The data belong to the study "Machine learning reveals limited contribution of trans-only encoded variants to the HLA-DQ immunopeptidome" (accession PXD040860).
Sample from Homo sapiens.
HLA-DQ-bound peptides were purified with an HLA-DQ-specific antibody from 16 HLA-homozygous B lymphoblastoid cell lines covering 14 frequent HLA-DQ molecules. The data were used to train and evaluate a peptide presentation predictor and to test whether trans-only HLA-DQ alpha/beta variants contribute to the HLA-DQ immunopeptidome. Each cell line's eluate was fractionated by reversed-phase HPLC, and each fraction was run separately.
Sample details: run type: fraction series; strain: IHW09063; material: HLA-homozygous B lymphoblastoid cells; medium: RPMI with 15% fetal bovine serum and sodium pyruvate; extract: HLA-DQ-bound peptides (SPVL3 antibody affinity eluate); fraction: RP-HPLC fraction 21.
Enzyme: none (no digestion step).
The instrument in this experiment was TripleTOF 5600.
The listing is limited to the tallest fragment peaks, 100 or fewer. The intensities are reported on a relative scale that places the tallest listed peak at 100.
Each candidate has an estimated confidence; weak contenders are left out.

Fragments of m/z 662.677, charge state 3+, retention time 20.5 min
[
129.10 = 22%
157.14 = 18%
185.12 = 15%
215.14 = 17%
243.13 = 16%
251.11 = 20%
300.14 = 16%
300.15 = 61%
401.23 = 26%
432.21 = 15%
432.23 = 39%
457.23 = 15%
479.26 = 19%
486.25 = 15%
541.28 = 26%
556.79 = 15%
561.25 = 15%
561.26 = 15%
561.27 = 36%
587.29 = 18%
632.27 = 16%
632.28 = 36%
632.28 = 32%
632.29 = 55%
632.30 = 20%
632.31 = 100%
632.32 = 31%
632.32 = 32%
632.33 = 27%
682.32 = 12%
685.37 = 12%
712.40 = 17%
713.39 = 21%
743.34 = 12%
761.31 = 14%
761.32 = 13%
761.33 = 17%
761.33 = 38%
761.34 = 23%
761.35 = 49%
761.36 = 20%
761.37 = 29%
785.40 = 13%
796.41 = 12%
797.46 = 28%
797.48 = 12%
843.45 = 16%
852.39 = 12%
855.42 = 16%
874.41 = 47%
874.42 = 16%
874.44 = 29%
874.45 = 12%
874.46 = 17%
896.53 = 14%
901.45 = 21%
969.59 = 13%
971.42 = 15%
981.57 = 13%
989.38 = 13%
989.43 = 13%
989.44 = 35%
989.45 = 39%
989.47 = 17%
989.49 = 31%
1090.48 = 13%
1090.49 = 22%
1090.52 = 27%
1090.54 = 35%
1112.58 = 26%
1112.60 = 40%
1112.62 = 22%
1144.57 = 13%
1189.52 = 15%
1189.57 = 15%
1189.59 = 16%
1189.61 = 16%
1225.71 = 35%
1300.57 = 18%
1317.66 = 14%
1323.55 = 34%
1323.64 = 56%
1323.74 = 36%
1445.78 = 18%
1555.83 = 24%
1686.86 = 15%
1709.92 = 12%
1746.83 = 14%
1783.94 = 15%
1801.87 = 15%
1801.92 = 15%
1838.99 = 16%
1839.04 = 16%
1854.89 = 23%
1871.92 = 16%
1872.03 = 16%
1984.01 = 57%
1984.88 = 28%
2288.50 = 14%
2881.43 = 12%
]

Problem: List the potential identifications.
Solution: LADLQKQVTDLEAEREQ 99%

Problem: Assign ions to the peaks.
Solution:
* 157.14 = a2+
* 185.12 = b2+
* 300.15 = b3+
* 432.23 = y3+
* 541.28 = b5+
* 556.79 = b10++
* 561.26 = y4+
* 632.30 = y5+
* 713.39 = b13++
* 743.34 = y6-H2O+
* 761.34 = y6+
* 797.46 = b7+
* 874.42 = y7+
* 896.53 = b8+
* 901.45 = y15++
* 971.42 = y8-H2O+
* 989.45 = y8+
* 1090.49 = y9+
* 1112.60 = b10+
* 1189.57 = y10+
* 1225.71 = b11+
* 1300.57 = y11-NH3+
* 1317.66 = y11+
* 1445.78 = y12+
* 1555.83 = y13-H2O+
* 1686.86 = y14+
* 1783.94 = y15-H2O+
* 1801.92 = y15+
* 1854.89 = y16-H2O+

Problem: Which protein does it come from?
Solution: TNFAIP3-interacting protein 1 (TNIP1, Q15025), residues 342 to 358.

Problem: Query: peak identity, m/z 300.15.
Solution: m/z 300.15 represents b3+, namely the first 3 residues (LAD), charge 1+.

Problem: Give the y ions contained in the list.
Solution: y3, y4, y5, y6, y7, y8, y9, y10, y11, y12, y14 and y15.